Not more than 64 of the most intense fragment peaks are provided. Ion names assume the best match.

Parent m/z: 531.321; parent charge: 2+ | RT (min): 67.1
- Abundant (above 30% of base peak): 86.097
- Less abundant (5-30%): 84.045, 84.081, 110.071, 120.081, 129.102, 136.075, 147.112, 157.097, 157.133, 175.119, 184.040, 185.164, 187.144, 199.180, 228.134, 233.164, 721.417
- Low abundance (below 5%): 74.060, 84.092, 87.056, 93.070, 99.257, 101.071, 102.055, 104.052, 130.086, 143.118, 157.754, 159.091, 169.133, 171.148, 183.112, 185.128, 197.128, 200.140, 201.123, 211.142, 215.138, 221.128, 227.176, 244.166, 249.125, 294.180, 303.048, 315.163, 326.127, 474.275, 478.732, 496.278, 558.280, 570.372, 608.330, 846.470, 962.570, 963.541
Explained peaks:
imm. L/I: 86.097
imm. F: 120.081
a(2)+: 129.102
b(3)+: 228.134
b(2)+: 157.097
y(1)+: 147.112
imm. K-NH3: 84.081
y(6)+: 721.417
int LL-CO: 199.180
int AL-CO: 157.133
int LT-CO: 187.144
int LT: 215.138
y(2)+: 294.180
y(1)-NH3+: 130.086
y(9)+: 962.570
int LL: 227.176
int AL: 185.128
int LT-H2O: 197.128
int TNV: 315.163
a(3)+: 200.140
imm. T: 74.060
imm. N: 87.056
Possible peptides:
- VGALLTNVFK - very high
PTMs: none | Theoretical neutral mass: 1060.6281 Da | Share of listed intensity explained: 66% | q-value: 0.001 | Neutral mass: 1060.627 Da | Order not fixed by the main ion series: L5-V8

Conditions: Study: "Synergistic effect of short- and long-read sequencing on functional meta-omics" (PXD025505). Sample conditions: organism: human gut metagenome; material: feces; clinical group: healthy; extract: protein fraction from sequential DNA/RNA/protein extraction, in-gel tryptic digest. The protein sample was treated with trypsin for digestion. Acquisition was done on Q Exactive HF.